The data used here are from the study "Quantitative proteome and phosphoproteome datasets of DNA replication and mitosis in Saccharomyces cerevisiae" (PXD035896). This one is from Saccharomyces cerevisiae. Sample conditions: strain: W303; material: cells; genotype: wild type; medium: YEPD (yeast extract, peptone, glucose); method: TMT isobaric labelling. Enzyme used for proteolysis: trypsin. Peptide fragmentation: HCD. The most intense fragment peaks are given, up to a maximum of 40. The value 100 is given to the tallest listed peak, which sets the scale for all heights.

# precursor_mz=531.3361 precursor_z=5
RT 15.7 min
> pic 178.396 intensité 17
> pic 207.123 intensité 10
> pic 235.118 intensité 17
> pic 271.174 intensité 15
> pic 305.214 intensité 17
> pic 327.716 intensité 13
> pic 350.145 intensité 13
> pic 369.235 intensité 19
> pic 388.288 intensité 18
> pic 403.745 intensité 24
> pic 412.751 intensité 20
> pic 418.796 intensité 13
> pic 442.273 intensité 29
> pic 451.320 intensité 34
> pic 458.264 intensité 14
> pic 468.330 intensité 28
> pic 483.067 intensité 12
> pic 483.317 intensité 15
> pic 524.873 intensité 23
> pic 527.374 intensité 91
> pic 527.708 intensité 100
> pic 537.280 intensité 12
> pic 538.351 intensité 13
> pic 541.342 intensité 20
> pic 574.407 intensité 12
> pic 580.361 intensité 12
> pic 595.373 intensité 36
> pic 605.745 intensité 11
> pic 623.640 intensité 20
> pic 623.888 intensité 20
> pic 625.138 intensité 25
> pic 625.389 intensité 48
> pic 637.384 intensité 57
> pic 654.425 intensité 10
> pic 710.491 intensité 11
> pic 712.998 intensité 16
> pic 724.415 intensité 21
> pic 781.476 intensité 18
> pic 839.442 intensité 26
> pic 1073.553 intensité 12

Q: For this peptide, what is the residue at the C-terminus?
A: K, lysine.

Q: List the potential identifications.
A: {"(tmtpro)-K(tmtpro)VVIVK(tmtpro)PHDEGSK(tmtpro)": "confident"}

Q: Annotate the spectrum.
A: 305.21 intact tag, 350.15 internal PHD, 418.80 b2++, 451.32 y1+, 468.33 b3++, 524.87 b4++, 527.37 b6+++, 527.71 b6+++ isotope, 537.28 y7++, 538.35 y2+, 574.41 b5++, 595.37 y3+, 724.42 y4+, 839.44 y5+, 1073.55 y7+

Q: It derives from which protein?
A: Large ribosomal subunit protein eL27A (RPL27A, P0C2H6), residues 22 to 34 (shared; other genes: 1).

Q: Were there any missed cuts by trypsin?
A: Cleavage was missed after K1, for a total of 1.